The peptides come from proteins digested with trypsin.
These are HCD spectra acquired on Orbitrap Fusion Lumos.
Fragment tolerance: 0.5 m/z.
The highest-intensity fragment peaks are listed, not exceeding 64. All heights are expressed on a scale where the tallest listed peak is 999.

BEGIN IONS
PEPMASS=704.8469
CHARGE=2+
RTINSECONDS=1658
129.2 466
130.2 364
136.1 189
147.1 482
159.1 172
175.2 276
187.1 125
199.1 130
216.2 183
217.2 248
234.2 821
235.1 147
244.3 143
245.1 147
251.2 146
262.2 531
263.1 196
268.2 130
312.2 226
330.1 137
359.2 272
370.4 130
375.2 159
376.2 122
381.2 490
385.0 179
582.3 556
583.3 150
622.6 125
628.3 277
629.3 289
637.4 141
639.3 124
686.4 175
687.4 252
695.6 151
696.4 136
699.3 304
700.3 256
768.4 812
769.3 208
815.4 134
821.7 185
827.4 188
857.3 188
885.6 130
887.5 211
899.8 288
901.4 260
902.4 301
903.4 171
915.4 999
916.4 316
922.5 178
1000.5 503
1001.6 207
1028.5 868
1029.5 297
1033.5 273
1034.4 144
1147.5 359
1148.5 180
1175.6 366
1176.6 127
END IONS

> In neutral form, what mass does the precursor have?
1407.679 Da. Working: subtract the proton mass 1.00728 from the m/z, then multiply by 2.

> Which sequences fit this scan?
[Gln->pyro-Glu]-QRAQDGEFIFSK (secure, 99%)

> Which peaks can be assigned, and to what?
mz,ion
129.2,y1-18
147.1,y1
216.2,y2-18
234.2,y2
251.2,b2-17
268.2,b2
381.2,y3
582.3,b5
583.3,b5 13C
639.3,b6
768.4,b7
769.3,b7 13C
827.4,y7
915.4,b8
916.4,b8 13C
1028.5,b9
1029.5,b9 13C
1175.6,b10
1176.6,b10 13C